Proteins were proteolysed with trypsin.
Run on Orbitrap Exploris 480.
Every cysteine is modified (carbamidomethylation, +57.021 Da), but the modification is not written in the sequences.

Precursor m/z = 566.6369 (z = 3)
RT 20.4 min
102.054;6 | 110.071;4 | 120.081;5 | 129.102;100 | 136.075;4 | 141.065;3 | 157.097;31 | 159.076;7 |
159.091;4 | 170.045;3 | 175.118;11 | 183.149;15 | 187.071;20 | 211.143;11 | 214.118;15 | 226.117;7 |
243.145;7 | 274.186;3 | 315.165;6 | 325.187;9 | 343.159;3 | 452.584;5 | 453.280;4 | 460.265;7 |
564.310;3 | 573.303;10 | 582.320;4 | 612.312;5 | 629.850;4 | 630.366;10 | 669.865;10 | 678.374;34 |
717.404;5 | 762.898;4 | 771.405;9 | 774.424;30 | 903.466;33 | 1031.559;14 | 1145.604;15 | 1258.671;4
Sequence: GVGEPLNKEGSGLWVR 0.99
Modifications: none | Precursor mass error: -0.5 ppm | Intensity explained: 91% | Cleavages seen: 13 of 15 | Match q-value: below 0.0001 | Neutral mass: 1696.889 Da
Peaks accounted for:
102.054;6 [Imm-E] | 110.071;4 [unassigned] | 120.081;5 [unassigned] | 129.102;100 [a_2] | 136.075;4 [unassigned] | 141.065;3 [unassigned] | 157.097;31 [b_2] | 159.076;7 [internal GE-CO] |
159.091;4 [Imm-W] | 170.045;3 [unassigned] | 175.118;11 [y_1] | 183.149;15 [internal PL-CO] | 187.071;20 [internal GE] | 211.143;11 [internal PL] | 214.118;15 [b_3] | 226.117;7 [unassigned] |
243.145;7 [internal NK] | 274.186;3 [y_2] | 315.165;6 [a_4] | 325.187;9 [internal PLN] | 343.159;3 [b_4] | 452.584;5 [unassigned] | 453.280;4 [internal PLNK] | 460.265;7 [y_3] |
564.310;3 [unassigned] | 573.303;10 [y_10^2+] | 582.320;4 [internal PLNKE] | 612.312;5 [unassigned] | 629.850;4 [y_11^2+] | 630.366;10 [y_5] | 669.865;10 [y_12-NH3^2+] | 678.374;34 [y_12^2+] |
717.404;5 [y_6] | 762.898;4 [y_14-NH3^2+] | 771.405;9 [y_14^2+] | 774.424;30 [y_7] | 903.466;33 [y_8] | 1031.559;14 [y_9] | 1145.604;15 [y_10] | 1258.671;4 [unassigned]